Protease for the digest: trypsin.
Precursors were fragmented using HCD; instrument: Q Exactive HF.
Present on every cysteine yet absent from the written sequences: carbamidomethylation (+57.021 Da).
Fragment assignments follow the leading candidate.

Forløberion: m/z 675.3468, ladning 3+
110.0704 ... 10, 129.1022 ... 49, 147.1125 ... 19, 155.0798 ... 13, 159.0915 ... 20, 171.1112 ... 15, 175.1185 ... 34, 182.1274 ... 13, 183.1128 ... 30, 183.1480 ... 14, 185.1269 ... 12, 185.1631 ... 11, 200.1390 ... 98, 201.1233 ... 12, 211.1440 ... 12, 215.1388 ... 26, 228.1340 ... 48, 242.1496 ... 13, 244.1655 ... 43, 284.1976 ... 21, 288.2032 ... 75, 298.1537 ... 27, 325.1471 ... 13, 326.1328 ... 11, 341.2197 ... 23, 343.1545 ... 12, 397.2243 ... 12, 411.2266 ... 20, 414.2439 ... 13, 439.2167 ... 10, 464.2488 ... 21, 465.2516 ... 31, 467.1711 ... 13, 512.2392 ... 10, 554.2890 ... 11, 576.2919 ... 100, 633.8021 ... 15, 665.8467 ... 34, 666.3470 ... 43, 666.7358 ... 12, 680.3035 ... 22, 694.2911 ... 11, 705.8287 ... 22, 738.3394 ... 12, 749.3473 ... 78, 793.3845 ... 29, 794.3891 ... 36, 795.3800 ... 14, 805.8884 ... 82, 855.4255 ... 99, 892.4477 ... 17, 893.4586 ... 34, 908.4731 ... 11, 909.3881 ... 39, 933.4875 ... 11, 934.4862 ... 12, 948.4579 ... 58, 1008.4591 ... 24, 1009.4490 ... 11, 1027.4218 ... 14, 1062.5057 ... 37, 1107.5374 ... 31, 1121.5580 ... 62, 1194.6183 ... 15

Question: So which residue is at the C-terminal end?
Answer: Arginine (R).

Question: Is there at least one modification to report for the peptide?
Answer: Affirmative: deamidation on N8.

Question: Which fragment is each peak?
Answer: 175.12 is y1 +R, 512.24 is y4 +YSS, 738.34 is y6 +PE, 576.29 is y10++, 633.80 is y11++ +N(deam), 705.83 is y13++ +GS, 749.35 is y14++ +S, 805.89 is y15++ +L, 855.43 is y16++ +V, 948.46 is y17++ +W, 414.24 is b3 +KWV, 439.22 is y7-NH3++, 298.15 is b2-NH3, 397.22 is b3-NH3, 159.09 is imm W

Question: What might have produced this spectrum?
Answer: KWVLSGSN(deam)GVTRPEYSSR
Reliability: 98%
Lower-ranked matches: none

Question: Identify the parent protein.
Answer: Thy-1 membrane glycoprotein (THY1, F6QMY2), residues 103 to 120.

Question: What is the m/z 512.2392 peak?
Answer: m/z 512.2392: y4, the last 4 residues (YSSR), charge 1+.

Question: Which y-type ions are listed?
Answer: y1, y4, y6, y10, y11, y13, y14, y15, y16 and y17.